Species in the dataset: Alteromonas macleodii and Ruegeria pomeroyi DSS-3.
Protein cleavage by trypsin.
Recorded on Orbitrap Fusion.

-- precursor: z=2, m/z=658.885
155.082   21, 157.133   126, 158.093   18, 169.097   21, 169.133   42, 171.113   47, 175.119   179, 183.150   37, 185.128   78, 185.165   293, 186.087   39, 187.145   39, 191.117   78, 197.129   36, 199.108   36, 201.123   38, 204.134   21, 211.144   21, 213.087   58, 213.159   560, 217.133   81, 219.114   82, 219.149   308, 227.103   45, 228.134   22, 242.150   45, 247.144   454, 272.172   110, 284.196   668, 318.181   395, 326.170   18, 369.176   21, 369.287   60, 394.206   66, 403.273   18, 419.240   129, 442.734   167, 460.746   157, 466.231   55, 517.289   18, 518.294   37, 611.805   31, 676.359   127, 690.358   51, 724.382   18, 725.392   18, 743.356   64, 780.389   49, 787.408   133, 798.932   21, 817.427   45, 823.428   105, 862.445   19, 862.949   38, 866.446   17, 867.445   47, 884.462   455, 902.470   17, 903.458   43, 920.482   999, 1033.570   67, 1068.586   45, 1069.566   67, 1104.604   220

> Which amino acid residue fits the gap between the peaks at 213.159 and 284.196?
A residue mass of 71.037, that of alanine (A), matches the observed gap of 71.037.

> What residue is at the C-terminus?
Arginine, i.e. R.

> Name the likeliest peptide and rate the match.
1. LVALPFGTELTR (prob. 99%)

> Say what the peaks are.
| m/z | ion |
|---|---|
| 175.119 | y1 +R |
| 518.294 | y4 +ELT |
| 676.359 | y6 +GT |
| 823.428 | y7 +F |
| 920.482 | y8 +P |
| 460.746 | y8(2+) |
| 1033.570 | y9 +L |
| 517.289 | y9(2+) |
| 1104.604 | y10 +A |
| 213.159 | b2 +LV |
| 284.196 | b3 +A |
| 158.093 | y1-NH3 |
| 902.470 | y8-H2O |
| 903.458 | y8-NH3 |
| 185.165 | a2 |
| 157.133 | int(AL-CO) |
| 171.113 | int(VA) |
| 183.150 | int(LP-CO) |
| 185.128 | int(AL) |
| 211.144 | int(LP) |
Likely interfering peptide: VFALPPGVDFPR [z=2] - b2 247.144, y2 272.172, b3 318.181, y3 419.240, y6 690.358, y7 787.408, y8 884.462, y10 1068.586